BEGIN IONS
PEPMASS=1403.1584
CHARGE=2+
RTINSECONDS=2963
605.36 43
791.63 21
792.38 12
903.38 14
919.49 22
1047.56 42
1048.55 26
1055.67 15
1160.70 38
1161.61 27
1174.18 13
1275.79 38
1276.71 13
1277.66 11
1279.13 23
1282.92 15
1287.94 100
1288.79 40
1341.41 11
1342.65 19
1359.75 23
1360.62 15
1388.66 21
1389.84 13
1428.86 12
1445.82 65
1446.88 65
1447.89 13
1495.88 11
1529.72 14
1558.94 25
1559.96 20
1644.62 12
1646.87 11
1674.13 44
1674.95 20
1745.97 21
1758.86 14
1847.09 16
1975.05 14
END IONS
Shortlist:
1. TEPMAWNETADLGLDIGAQGEPLGYR with an M+1 precursor: doubtful
2. TEPMAWN[Deamidated]ETADLGLDIGAQGEPLGYR: doubtful
Either deamidation, or the instrument picked a heavier isotope.
Neutral mass: 2804.302 Da (M+1 peak)
What each peak is (first sequence): 605.36 (y5+), 791.63 (y7+), 919.49 (y8+), 1047.56 (y10+), 1048.55 (y10+ iso1), 1160.70 (y11+), 1161.61 (y11+ iso1), 1275.79 (y12+), 1276.71 (y12+ iso1), 1287.94 (y24++), 1342.65 (b12-NH3+), 1359.75 (b12+), 1360.62 (b12+ iso1), 1388.66 (y13+), 1389.84 (y13+ iso1), 1428.86 (y14-NH3+), 1445.82 (y14+), 1446.88 (y14+ iso1), 1529.72 (b14+), 1558.94 (y15+), 1559.96 (y15+ iso1), 1644.62 (b15+), 1674.13 (y16+), 1674.95 (y16+ iso1), 1975.05 (y19+)

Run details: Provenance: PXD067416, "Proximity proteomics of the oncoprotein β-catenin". Derived from Homo sapiens. Recorded for this sample: strain: HEK293T; material: cells, streptavidin pull-down of biotinylated proteins; genotype: BioID-CTNNB1 fusion, transient; treatment: biotin; dose: 50 µM biotin; time: 18 h biotin labelling; medium: DMEM with 10% fetal bovine serum. The digestion used trypsin. Instrument: LTQ Orbitrap Velos (fragmentation by CID). The fragment scans are low resolution (about ±0.5 m/z).